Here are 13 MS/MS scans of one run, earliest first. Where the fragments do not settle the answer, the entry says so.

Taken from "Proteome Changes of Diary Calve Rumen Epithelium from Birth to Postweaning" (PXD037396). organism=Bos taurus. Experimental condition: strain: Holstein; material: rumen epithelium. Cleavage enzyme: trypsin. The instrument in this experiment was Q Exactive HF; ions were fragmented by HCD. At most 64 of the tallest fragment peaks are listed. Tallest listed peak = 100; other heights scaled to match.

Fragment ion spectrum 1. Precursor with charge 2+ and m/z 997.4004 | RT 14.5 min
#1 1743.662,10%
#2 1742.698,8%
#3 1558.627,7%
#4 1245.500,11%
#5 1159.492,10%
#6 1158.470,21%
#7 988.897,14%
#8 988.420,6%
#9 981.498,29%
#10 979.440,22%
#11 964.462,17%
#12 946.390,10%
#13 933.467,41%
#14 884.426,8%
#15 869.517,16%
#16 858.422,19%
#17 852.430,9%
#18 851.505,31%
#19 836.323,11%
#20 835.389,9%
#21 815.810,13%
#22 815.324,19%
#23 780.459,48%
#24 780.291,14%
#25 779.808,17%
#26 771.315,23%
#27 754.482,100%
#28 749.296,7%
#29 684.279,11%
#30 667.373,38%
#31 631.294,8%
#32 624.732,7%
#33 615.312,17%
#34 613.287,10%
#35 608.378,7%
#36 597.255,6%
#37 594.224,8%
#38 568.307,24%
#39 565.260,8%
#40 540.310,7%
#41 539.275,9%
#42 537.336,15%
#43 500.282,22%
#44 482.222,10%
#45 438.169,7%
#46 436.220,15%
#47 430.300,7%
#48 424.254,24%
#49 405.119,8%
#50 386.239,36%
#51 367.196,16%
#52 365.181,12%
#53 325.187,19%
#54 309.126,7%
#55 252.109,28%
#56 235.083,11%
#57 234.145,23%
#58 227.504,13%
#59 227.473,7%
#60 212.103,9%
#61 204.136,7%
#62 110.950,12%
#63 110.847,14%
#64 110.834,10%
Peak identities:
234.145	y2 +SK
365.181	y3 +M
436.220	y4 +A
565.260	y5 +E
946.390	y8 +MSY
1158.470	y10 +PD
1245.500	y11 +S
1742.698	y16
252.109	b2 +NH
309.126	b3 +G
438.169	b4 +E
749.296	b7 +SSH
836.323	b8 +S
779.808	b14++
815.324	b15++ +A
235.083	b2-NH3
594.224	b6-H2O
624.732	b12-H2O++
1743.662	b16-NH3
988.897	precursor-NH3++
Best match: NHGESSHSPDMSYEAMSK
Match confidence: secure
Mods: none
Intensity explained: 24%
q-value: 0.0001
Source protein: sn-1-specific diacylglycerol lipase ABHD11 (ABHD11, Q3SZ73)
Residues: 92-109
Protein's organism: Bos taurus

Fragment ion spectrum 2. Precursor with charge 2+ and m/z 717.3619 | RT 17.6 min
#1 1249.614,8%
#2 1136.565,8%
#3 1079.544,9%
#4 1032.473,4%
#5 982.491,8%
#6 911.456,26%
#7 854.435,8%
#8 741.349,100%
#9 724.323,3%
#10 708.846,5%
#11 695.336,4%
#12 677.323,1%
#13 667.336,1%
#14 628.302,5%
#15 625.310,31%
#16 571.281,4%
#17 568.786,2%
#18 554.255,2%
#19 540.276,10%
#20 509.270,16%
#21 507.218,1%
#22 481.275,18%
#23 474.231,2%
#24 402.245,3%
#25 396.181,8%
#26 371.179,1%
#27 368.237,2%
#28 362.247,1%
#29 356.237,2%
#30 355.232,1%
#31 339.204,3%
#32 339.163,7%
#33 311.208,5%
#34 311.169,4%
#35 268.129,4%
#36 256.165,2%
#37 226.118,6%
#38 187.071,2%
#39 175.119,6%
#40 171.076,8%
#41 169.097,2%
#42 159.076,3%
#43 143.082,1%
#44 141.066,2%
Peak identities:
175.119	y1 +R
402.245	y3 +QV
1032.473	b9
708.846	precursor-NH3++
Best match: RC(+57.02)EGTVTLDQVR
Match confidence: uncertain

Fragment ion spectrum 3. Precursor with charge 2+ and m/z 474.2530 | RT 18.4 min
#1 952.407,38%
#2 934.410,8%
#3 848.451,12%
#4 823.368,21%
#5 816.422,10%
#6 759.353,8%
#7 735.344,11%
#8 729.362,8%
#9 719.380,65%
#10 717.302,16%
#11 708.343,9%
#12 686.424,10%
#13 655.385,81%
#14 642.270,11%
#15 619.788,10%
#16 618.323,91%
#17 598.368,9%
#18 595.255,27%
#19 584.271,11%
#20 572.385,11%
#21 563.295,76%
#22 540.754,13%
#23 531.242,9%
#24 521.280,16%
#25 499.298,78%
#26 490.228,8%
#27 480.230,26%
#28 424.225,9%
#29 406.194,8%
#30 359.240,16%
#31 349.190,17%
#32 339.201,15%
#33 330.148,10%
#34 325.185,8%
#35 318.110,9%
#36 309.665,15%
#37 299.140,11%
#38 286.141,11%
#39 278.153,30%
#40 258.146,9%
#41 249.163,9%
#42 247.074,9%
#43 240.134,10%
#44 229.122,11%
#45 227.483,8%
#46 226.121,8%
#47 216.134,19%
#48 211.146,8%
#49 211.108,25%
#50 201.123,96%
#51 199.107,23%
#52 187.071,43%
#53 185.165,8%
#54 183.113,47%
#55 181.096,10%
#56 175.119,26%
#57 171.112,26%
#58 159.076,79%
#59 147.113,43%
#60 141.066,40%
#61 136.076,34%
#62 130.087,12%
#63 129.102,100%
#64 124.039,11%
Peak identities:
175.119	y1 +R
359.240	y3 +AL
563.295	y5 +GM(+15.99)
719.380	y7 +GV
229.122	b2 +EV
286.141	b3 +G
499.298	y5-CH4SO
598.368	y6-CH4SO
655.385	y7-CH4SO
211.108	b2-H2O
424.225	b5-H2O
201.123	a2
258.146	a3
Best match: EVGVGM(+15.99)ALR
Match confidence: secure
Mods: oxidation on M6
Intensity explained: 33%
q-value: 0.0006
Source protein: Fatty acid-binding protein 5 (FABP5, P55052)
Residues: 25-33
Protein's organism: Bos taurus

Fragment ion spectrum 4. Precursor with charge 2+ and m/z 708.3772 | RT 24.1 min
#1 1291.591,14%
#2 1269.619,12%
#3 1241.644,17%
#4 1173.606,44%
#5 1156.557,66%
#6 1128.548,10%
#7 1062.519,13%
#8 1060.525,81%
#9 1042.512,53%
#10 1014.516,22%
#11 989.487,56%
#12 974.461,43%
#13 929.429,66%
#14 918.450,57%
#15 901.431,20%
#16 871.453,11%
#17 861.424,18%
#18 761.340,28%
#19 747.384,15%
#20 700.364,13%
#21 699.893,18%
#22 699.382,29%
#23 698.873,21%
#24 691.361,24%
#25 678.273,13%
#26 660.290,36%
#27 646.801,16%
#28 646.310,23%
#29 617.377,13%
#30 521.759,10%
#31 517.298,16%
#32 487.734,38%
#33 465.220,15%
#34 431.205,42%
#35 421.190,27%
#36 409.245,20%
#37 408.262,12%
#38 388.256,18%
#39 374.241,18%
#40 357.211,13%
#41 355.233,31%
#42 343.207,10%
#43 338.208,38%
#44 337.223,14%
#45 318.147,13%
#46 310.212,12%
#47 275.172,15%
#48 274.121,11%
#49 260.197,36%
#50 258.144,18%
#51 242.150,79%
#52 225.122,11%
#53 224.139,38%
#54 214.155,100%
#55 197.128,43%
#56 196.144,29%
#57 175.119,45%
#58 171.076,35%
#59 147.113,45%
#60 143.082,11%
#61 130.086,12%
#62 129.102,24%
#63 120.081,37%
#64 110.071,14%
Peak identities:
147.113	y1 +K
260.197	y2 +L
374.241	y3 +N
660.290	b6
761.340	b7 +T
929.429	b9 +PA
465.220	b9++
1042.512	b10 +L
521.759	b10++
1156.557	b11 +N
1269.619	b12 +L
129.102	y1-H2O
130.086	y1-NH3
357.211	y3-NH3
421.190	b8-NH3++
901.431	a9
1014.516	a10
1241.644	a12
699.382	precursor-H2O++
Best match: SSDRVDTPALNLK
Match confidence: probable
Mods: none
Intensity explained: 30%
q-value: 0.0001
Source protein: Collagen alpha-3(VI) chain (COL6A3, E1BB91)
Residues: 951-963
Protein's organism: Bos taurus
Likely interfering peptide: QLIAAGNTEELQK, 2+, precursor 707.88. Ions: b2 242.150, y2 275.172, b3 355.233, y3 388.256, y4 517.298, y6 747.384, y7 861.424, y8 918.450, y9 989.487, y10 1060.525, y11 1173.606

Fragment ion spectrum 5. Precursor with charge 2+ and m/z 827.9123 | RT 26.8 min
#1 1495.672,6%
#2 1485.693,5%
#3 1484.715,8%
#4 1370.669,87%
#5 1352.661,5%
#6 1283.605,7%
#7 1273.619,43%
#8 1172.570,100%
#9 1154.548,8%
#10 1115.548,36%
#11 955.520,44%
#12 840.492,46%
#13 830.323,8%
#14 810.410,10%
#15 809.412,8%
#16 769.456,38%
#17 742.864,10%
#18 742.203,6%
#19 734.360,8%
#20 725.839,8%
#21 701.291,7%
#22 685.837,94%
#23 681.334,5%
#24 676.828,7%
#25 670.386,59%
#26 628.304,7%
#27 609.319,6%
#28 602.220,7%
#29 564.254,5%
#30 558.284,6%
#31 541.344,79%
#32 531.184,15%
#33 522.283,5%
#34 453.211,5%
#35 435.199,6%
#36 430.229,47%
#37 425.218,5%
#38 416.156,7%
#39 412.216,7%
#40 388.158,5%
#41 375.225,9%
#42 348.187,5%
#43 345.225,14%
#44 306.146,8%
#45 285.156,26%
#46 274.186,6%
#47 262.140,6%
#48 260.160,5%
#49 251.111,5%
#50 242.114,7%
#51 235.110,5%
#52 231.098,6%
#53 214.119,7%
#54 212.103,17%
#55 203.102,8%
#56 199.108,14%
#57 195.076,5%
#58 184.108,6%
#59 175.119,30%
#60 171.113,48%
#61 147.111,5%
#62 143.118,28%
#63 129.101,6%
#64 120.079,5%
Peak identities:
175.119	y1 +R
274.186	y2 +V
345.225	y3 +A
541.344	y5 +PV
670.386	y6 +E
769.456	y7 +V
840.492	y8 +A
955.520	y9 +D
1115.548	y10 +C(+57.02)
558.284	y10++
1172.570	y11 +G
1273.619	y12 +T
1370.669	y13 +P
685.837	y13++
1484.715	y14 +N
742.864	y14++
171.113	b2 +AV
285.156	b3 +N
628.304	y12-H2O++
1352.661	y13-H2O
676.828	y13-H2O++
143.118	a2
184.108	int NP-CO
199.108	int PT
212.103	int NP
214.119	int VN
412.216	int VNPT
416.156	int PTGC(+57.02)
531.184	int PTGC(+57.02)D
602.220	int PTGC(+57.02)DA
Best match: AVNPTGC(+57.02)DAVEPVAVR
Match confidence: secure
Mods: carbamidomethylation on C7
Intensity explained: 78%
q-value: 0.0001

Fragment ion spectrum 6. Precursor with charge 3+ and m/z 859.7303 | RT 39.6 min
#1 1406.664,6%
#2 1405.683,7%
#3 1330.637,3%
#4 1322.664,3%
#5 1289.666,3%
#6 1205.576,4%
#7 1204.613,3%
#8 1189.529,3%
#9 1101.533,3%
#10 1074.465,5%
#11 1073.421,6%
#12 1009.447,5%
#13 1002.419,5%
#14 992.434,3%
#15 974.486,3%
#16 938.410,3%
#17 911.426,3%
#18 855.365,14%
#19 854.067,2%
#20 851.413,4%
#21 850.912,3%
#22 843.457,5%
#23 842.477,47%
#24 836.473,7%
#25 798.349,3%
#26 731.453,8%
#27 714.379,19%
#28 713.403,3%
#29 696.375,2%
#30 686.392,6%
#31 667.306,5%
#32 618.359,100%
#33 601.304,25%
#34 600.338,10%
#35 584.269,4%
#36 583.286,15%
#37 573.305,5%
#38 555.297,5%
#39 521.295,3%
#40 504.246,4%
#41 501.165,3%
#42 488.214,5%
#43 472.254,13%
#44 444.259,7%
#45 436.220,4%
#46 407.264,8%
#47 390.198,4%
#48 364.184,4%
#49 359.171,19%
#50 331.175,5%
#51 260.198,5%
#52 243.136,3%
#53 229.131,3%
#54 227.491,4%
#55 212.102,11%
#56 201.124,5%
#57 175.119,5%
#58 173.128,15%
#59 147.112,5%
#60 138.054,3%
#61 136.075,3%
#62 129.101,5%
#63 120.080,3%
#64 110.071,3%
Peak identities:
147.112	y1 +K
390.198	y3 +QD
504.246	y4 +N
667.306	y5 +Y
798.349	y6 +M
855.365	y7 +G
1002.419	y8 +M(+15.99)
1073.421	y9 +A
201.124	b2 +TV
364.184	b3 +Y
713.403	b6 +LVH
1204.613	b10
1405.683	b13 +SGG
938.410	y8-CH4SO
1009.447	y9-CH4SO
992.434	y18-H2O++
1330.637	b12-H2O
173.128	a2
854.067	precursor-NH3+++
110.071	Imm-H
120.080	Imm-F
136.075	Imm-Y
Best match: TVYLVHNFTESGGVAM(+15.99)GMYNQDK
Match confidence: secure
Mods: oxidation on M16
Intensity explained: 22%
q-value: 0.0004
Source protein: Isocitrate dehydrogenase [NADP] cytoplasmic (IDH1, Q9XSG3)
Residues: 165-187
Protein's organism: Bos taurus

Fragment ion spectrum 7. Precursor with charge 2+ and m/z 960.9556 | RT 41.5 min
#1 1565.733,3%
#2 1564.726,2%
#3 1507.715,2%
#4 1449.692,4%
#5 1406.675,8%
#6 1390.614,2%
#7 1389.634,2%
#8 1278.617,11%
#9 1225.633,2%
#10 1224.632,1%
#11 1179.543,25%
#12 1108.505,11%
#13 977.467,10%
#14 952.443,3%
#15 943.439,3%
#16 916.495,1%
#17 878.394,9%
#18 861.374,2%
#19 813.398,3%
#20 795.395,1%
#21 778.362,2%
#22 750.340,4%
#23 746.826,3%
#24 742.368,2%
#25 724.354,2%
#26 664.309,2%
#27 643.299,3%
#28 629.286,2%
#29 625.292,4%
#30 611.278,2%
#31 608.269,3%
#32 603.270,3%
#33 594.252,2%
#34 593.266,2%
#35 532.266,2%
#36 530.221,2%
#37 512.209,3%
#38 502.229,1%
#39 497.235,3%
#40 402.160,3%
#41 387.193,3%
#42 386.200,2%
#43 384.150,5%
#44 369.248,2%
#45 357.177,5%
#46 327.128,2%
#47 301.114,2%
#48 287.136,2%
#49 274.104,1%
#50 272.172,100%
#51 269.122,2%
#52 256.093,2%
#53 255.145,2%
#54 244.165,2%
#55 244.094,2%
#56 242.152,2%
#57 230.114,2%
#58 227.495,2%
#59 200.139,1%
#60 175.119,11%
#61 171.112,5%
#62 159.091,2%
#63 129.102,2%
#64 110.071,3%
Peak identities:
175.119	y1 +R
272.172	y2 +P
387.193	y3 +D
502.229	y4 +D
603.270	y5 +T
750.340	y6 +F
878.394	y7 +Q
977.467	y8 +V
1108.505	y9 +M
1179.543	y10 +A
1278.617	y11 +V
1406.675	y12 +Q
1507.715	y13 +T
1564.726	y14 +G
171.112	b2 +IG
242.152	b3 +A
357.177	b4 +D
643.299	b7 +GTQ
742.368	b8 +V
813.398	b9 +A
255.145	y2-NH3
861.374	y7-NH3
1389.634	y12-NH3
497.235	b6-H2O
625.292	b7-H2O
724.354	b8-H2O
795.395	b9-H2O
952.443	precursor-NH3++
230.114	int TQ
244.094	int GAD
256.093	int DGT-H2O
269.122	int GTQ-H2O
274.104	int DGT
287.136	int GTQ
301.114	int GADG
386.200	int GTQV
402.160	int DGTQ
1565.733	y14 13C
Best match: IGADGTQVAMVQFTDDPR
Match confidence: secure
Mods: none
Intensity explained: 82%
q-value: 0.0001
Source protein: Collagen alpha-1(XIV) chain (COL14A1, E1BA17)
Residues: 1074-1091
Protein's organism: Bos taurus

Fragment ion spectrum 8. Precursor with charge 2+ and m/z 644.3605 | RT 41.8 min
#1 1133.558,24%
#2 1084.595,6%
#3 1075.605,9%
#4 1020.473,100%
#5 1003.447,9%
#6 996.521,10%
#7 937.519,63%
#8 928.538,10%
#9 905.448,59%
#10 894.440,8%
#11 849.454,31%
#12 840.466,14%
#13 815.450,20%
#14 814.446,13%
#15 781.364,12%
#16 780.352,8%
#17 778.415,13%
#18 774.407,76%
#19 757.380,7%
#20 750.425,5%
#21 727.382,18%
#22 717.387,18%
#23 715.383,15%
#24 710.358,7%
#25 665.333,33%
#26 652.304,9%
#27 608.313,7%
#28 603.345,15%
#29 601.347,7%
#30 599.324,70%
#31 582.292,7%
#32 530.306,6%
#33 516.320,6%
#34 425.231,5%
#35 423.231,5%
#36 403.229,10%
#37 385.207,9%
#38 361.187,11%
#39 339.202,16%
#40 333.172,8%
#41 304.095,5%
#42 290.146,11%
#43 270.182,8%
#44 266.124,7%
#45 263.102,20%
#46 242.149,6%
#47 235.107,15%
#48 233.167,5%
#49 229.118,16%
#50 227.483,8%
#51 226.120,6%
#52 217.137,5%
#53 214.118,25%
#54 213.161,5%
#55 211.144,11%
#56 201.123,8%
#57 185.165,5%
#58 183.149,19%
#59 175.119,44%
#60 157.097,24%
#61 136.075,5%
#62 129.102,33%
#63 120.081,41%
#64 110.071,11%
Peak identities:
175.119	y1 +R
530.306	y5
715.383	y7 +NA
814.446	y8 +V
214.118	b2 +VN
361.187	b3 +F
120.081	Imm-F
Best match: VNFLVNAAGINR
Match confidence: probable
Mods: none
Intensity explained: 14%
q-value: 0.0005
Source protein: 3-oxoacyl-[acyl-carrier-protein] reductase (CBR4, A4IFA7)
Residues: 77-88
Protein's organism: Bos taurus
Likely interfering peptide: HQTLQGLAFPLQPQAQR, 3+, precursor 645.02. Ions: b2 266.124, y5 599.324, b5 608.313, b6 665.333, y6 727.382, b7 778.415, y7 840.466, b8 849.454, y8 937.519, b9 996.521, y9 1084.595

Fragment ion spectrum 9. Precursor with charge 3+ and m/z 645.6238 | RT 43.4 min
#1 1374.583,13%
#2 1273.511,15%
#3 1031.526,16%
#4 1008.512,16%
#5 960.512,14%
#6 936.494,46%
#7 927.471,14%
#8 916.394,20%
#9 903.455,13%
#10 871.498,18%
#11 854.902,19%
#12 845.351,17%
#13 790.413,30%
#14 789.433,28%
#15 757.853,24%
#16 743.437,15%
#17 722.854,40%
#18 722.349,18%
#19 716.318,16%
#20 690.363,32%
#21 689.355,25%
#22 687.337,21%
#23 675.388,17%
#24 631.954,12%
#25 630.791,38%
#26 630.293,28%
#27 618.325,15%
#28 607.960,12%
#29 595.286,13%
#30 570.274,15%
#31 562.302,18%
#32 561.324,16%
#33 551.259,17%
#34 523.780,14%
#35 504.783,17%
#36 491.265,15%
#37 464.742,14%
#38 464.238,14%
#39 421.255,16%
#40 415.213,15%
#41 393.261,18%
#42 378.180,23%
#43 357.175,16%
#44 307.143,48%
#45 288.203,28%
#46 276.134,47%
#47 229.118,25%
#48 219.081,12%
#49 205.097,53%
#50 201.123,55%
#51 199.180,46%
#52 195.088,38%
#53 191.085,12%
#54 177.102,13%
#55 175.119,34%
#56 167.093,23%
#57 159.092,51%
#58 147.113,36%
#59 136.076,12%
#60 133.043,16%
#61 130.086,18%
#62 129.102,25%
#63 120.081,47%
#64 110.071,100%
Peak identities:
147.113	y1 +K
415.213	y3 +HM
716.318	y5 +WD
845.351	y6 +E
916.394	y7 +A
1273.511	y11
1374.583	y12 +T
205.097	b2 +FG
276.134	b3 +A
129.102	y1-H2O
130.086	y1-NH3
177.102	a2
110.071	Imm-H
120.081	Imm-F
159.092	Imm-W
Best match: FGAVWTGDNAAEWDHMK
Match confidence: secure
Mods: none
Intensity explained: 31%
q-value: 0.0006
Source protein: Neutral alpha-glucosidase AB (GANAB, F1N6Y1)
Residues: 633-649
Protein's organism: Bos taurus

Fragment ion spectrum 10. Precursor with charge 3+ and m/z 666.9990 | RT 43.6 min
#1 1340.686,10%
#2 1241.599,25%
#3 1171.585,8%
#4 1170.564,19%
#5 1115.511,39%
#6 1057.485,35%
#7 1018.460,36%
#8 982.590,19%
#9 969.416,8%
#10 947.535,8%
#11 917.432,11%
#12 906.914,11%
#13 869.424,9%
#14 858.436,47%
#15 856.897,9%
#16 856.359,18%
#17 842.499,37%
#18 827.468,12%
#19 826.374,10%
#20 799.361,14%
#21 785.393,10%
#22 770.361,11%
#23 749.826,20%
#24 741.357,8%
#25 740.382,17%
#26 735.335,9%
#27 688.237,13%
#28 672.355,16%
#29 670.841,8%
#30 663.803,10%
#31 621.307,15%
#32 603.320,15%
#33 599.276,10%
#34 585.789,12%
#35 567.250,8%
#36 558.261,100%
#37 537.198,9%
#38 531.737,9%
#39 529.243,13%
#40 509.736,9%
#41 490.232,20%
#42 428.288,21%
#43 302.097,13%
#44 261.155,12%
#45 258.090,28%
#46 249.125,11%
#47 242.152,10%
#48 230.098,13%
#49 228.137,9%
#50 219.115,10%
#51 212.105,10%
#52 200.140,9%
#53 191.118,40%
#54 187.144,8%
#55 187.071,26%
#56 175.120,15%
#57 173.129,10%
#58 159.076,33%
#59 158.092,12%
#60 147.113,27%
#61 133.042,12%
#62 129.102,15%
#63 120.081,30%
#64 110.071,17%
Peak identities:
175.120	y1 +R
490.232	y4 +SNN
603.320	y5 +L
740.382	y6 +H
869.424	y7 +E
1057.485	y9 +GM
529.243	y9++
1170.564	y10 +L
585.789	y10++
1241.599	y11 +A
621.307	y11++
1340.686	y12 +V
670.841	y12++
785.393	y14++ +TQ
158.092	y1-NH3
856.897	y15-NH3++
741.357	b7-NH3
129.102	a2
242.152	int ALG
110.071	Imm-H
133.042	Imm-C(cam)
Best match: VGLC(+57.02)TQVALGMEHLSNNR
Match confidence: secure
Mods: carbamidomethylation on C4
Intensity explained: 27%
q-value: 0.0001
Source protein: Inactive tyrosine-protein kinase 7 (PTK7, A0AAA9SE56)
Residues: 914-931
Protein's organism: Bos taurus
Likely interfering peptide: AFPC(+57.02)WDEPAIK, 2+, precursor 667.32. Ions: y1 147.113, b2 219.115, y4 428.288, y6 672.355, y7 858.436, y8 1018.460

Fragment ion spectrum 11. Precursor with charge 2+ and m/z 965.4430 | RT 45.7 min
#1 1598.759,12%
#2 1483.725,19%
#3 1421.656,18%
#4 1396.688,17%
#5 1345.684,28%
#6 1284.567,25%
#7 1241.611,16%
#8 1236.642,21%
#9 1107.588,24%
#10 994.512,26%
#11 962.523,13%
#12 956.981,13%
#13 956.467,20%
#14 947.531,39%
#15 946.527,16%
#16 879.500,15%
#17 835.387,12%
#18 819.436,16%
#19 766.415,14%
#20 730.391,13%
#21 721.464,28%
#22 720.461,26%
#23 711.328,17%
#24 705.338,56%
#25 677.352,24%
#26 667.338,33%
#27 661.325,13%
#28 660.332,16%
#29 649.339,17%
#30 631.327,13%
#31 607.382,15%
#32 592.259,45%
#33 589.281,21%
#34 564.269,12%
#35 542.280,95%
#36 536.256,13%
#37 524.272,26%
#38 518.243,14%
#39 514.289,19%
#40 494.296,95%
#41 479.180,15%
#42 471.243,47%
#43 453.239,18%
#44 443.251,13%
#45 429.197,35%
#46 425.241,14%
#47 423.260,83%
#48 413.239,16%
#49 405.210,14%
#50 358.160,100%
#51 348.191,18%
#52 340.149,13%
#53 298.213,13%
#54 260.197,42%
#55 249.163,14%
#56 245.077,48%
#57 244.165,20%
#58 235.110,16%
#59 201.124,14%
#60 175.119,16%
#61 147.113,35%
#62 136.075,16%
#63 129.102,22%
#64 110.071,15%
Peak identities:
175.119	y1 +R
405.210	y3 +TE
667.338	y5 +YV
766.415	y6 +V
879.500	y7 +L
994.512	y8 +D
1107.588	y9 +L
1236.642	y10 +E
1396.688	y11 +C(+57.02)
1483.725	y12 +S
1598.759	y13 +D
649.339	y5-H2O
136.075	Imm-Y
Best match: TTEDSC(+57.02)ELDLVYVTER
Match confidence: probable
Mods: carbamidomethylation on C6
Intensity explained: 15%
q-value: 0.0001
Source protein: Tensin-1 (TNS1, Q9GLM4)
Residues: 131-146
Protein's organism: Bos taurus

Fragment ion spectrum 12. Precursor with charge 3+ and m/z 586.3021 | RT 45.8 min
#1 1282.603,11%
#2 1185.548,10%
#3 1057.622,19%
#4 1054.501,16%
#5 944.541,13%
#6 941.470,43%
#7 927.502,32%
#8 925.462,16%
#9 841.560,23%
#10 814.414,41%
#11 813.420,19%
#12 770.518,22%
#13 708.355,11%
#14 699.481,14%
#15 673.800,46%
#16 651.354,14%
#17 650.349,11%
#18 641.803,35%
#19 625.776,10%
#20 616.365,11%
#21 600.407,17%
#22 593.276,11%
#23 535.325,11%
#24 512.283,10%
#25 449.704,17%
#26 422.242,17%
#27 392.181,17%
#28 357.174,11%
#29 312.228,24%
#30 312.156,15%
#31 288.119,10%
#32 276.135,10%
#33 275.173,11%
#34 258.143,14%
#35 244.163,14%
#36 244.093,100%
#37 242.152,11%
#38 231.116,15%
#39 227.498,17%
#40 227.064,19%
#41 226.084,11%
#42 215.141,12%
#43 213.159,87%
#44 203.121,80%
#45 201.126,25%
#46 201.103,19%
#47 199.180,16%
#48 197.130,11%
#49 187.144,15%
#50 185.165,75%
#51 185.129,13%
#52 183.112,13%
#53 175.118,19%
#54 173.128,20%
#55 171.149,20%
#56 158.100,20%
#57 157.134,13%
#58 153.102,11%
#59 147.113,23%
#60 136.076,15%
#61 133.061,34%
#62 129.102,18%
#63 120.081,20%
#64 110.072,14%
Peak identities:
175.118	y1 +R
708.355	y5
673.800	y11++
213.159	b2 +VL
312.228	b3 +V
925.462	y8-CH4SO
1054.501	y9-CH4SO
1185.548	y10-CH4SO
1282.603	y11-CH4SO
641.803	y11-CH4SO++
185.165	a2
110.072	Imm-H
Best match: VLVVPMEGSHWLSM(+15.99)R
Match confidence: favoured
Alternative assignments: VLVVPM(+15.99)EGSHWLSMR (outside chance)
Same sequence; the site is what is uncertain.
Source protein: glucuronosyltransferase (UGT1A6, A0AAA9T4Q6)
Residues: 51-65
Protein's organism: Bos taurus
Likely interfering peptide: DQIYDIFQK, 2+, precursor 585.29. Ions: y1 147.113, b2 244.093, y2 275.173, b3 357.174, y3 422.242, y4 535.325, y5 650.349

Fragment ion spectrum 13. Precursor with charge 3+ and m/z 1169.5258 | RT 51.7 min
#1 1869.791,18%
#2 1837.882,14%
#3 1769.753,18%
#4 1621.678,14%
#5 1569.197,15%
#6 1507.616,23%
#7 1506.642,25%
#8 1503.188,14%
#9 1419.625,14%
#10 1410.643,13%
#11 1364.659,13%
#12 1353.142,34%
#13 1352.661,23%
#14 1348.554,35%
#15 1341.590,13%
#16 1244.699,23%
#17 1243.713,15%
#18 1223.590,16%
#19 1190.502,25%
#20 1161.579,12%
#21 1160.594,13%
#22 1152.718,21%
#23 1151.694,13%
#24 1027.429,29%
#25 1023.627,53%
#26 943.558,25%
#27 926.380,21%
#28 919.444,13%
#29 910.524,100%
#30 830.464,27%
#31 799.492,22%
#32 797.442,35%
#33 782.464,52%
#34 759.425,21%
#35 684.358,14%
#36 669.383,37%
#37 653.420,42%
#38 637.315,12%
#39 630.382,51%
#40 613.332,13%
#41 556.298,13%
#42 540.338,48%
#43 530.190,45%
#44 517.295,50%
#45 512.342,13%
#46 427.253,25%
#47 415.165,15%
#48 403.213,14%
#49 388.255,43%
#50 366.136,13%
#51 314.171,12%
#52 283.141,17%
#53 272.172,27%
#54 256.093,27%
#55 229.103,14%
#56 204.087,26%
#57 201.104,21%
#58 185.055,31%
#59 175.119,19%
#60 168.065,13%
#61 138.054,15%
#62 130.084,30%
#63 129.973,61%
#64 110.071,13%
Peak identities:
175.119	y1 +R
272.172	y2 +P
403.213	y3 +M
637.315	y5 +AY
926.380	y7 +C(+57.02)E
1027.429	y8 +T
1190.502	y9 +Y
1348.554	y11 +GT
1419.625	y12 +A
1506.642	y13 +S
1621.678	y14 +D
1869.791	y16 +TF
1503.188	y27++
185.055	b2-H2O
256.093	b3-H2O
415.165	int PMGE
530.190	int PMGED
110.071	Imm-H
Best match: DSAPMGEDPTLSLHSVTFDSAGTYTC(+57.02)EAYMPR
Match confidence: probable
Mods: carbamidomethylation on C26
Intensity explained: 25%
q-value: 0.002
Source protein: Basal cell adhesion molecule (BCAM, Q9MZ08)
Residues: 399-430
Protein's organism: Bos taurus